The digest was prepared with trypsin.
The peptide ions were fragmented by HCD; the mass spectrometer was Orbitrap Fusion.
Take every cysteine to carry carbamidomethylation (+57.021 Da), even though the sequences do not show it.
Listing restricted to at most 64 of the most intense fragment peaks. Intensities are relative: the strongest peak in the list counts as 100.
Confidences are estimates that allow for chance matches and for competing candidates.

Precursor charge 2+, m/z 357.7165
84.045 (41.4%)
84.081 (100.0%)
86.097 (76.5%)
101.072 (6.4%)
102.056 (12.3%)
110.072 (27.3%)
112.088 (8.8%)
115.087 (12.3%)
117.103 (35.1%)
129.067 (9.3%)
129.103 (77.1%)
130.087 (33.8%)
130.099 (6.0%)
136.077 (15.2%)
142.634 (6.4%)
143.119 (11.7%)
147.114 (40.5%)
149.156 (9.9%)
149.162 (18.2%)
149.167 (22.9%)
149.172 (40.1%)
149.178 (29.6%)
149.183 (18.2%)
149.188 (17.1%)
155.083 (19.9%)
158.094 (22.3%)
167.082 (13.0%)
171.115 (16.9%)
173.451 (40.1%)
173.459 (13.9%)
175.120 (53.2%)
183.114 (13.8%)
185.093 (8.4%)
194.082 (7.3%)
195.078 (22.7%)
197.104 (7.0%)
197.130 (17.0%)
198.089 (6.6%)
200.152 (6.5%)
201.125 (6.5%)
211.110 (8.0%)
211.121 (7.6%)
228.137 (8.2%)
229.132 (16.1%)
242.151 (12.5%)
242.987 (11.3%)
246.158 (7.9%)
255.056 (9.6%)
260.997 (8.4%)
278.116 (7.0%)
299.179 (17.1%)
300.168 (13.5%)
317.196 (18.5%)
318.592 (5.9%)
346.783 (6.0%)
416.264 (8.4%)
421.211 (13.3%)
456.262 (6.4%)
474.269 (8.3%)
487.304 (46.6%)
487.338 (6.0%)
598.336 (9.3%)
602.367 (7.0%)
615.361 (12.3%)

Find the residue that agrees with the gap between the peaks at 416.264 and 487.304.
The spacing of 71.040 matches alanine (A), whose residue mass is 71.037.

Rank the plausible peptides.
VQAVAAR, 99%

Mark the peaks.
ion	m/z
imm Q-NH3	84.045
imm Q	101.072
imm R-NH3	112.088
y1-NH3	158.094
y1	175.120
b2-NH3	211.110
b2	228.137
y2-NH3	229.132
y2	246.158
y3-NH3	300.168
y3	317.196
y4	416.264
y5	487.304
y6-NH3	598.336
y6	615.361

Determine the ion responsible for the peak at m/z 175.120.
The peak at m/z 175.120 is y1: the last residue (R), charge 1+.